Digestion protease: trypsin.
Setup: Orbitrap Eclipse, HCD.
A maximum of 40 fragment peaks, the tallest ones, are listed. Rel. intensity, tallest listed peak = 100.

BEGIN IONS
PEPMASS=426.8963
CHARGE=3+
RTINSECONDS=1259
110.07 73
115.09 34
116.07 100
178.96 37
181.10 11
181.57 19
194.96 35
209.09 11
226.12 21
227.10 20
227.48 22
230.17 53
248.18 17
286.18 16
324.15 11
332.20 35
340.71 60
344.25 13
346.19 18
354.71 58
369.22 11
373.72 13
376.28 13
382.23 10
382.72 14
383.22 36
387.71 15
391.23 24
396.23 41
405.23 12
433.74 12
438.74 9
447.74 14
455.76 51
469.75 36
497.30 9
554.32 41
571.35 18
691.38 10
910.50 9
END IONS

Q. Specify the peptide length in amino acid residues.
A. A total of 9 residues.

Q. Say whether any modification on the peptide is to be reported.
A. Yes. What should be reported: a TMT 6/10/11-plex tag on the N-terminus.

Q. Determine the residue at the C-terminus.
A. That is proline (P).

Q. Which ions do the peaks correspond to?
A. 116.07 -> y(1); 571.35 -> b(3); 286.18 -> b(3)++; 354.71 -> b(4)++; 405.23 -> b(5)++; 469.75 -> b(6)++; 226.12 -> y(2)-H2O; 227.10 -> y(2)-NH3; 324.15 -> y(3)-NH3; 497.30 -> b(2)-NH3; 554.32 -> b(3)-NH3; 691.38 -> b(4)-NH3; 346.19 -> b(4)-NH3++; 396.23 -> b(5)-H2O++; 110.07 -> imm. H; 230.17 -> whole tag

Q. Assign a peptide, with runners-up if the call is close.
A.
1. (+229.16)-RQGHTEPQP, probability 0.99